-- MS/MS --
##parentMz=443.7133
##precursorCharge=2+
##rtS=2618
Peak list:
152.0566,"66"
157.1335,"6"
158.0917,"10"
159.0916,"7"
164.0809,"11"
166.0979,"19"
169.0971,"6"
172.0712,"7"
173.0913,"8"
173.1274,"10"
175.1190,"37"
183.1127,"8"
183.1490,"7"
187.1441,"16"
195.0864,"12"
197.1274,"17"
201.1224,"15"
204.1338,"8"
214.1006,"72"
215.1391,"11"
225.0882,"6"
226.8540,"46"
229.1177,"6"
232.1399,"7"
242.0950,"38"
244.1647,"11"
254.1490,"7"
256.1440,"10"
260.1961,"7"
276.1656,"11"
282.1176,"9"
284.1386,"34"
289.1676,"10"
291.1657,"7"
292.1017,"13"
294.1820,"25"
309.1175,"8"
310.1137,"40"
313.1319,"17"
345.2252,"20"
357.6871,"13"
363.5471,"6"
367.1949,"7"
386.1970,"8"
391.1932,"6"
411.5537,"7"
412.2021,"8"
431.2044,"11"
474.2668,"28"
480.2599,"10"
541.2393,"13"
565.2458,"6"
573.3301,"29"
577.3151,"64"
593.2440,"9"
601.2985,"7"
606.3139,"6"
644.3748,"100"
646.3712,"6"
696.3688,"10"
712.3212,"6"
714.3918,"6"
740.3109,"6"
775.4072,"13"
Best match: DGHPWFK [confident, 99%]
Mods: none
Chemical formula: C43H55N11O10
Monoisotopic mass: 885.4133 Da
Matched intensity: 20%
Backbone bonds with an ion: 6 of 6
From protein: Transcriptional regulatory protein CpxR (cpxR, P0AE89)
Residues: 213-219
What each peak is: [(294.1820, "y2"), (480.2599, "y3"), (577.3151, "y4"), (357.6871, "y5²⁺"), (386.1970, "y6²⁺"), (310.1137, "b3"), (593.2440, "b5"), (740.3109, "b6"), (292.1017, "b3-H2O"), (282.1176, "a3"), (565.2458, "a5"), (712.3212, "a6"), (159.0916, "immonium W")]

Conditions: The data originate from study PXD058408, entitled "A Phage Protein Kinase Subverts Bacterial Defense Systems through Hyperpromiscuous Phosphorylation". This one is from Escherichia coli. The sample: material: cells. The protease used was trypsin. Ion dissociation was performed by HCD.